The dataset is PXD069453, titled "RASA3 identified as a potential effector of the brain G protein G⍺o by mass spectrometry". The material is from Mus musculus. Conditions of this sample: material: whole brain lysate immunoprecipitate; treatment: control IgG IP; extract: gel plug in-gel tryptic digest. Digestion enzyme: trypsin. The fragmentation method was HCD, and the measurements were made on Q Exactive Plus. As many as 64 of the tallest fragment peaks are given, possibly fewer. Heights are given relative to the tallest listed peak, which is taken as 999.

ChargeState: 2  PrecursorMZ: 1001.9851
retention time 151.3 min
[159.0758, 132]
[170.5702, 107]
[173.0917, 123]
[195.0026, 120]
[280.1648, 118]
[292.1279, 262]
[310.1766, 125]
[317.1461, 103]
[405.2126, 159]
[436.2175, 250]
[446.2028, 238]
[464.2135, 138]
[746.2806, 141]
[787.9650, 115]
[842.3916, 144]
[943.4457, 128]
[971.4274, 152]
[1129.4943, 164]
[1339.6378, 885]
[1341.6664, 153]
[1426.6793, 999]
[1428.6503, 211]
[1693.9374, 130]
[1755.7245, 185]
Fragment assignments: [(159.0758, "internal AS"), (173.0917, "b2+"), (292.1279, "internal QY"), (310.1766, "y2+"), (317.1461, "b4+"), (405.2126, "internal LQY"), (436.2175, "a5+"), (446.2028, "b5-H2O+"), (464.2135, "b5+"), (842.3916, "y6+"), (971.4274, "y7+"), (1129.4943, "y9+"), (1339.6378, "y11+"), (1426.6793, "y12+")]
Candidates:
1. TASGFISPLSAEC[+57.0215]MLQYK (prob. 0.99)
Modified residues: carbamidomethylation on C13
Elemental formula: C88H139N21O28S2
Bond coverage: 9 of 17
Protein match: Protein phosphatase 1 regulatory subunit 21 (Ppp1r21, Q3TDD9)
Location: 504-521
Measured neutral mass: 2001.956 Da